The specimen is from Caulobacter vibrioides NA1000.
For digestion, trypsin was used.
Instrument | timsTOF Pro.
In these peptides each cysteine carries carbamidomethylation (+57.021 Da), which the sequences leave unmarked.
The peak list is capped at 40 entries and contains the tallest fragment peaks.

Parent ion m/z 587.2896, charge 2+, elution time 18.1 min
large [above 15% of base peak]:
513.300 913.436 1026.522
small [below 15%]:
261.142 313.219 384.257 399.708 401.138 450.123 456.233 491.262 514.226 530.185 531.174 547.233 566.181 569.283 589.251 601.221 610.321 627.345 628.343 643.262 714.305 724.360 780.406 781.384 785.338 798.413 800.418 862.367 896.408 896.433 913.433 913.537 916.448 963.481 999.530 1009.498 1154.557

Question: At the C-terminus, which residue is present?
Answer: That is glutamate (E).

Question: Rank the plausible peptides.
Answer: {"KALAENNGDIE": "99%"}

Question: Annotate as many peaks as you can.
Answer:
- 913.44: b9
- 1026.52: b10
- 513.30: b5
- 896.41: b9-NH3
- 1009.50: b10-NH3
- 384.26: b4
- 261.14: y2
- 724.36: b7-NH3
- 401.14: int NNGD
- 798.41: b8
- 781.38: b8-NH3
- 399.71: b8++
- 627.35: b6
- 780.41: b8-H2O
- 610.32: b6-NH3
- 547.23: y5
- 313.22: b3
- 643.26: y6-H2O

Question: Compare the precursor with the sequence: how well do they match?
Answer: Calculation gives m/z 587.2909, hence an error of -2.3 ppm.

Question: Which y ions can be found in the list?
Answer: y2 and y5.

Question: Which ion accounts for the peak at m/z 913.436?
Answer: At m/z 913.436 the ion is b9, which denotes the first 9 residues (KALAENNGD), charge 1+.

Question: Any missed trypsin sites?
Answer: Uncut after K1; total 1.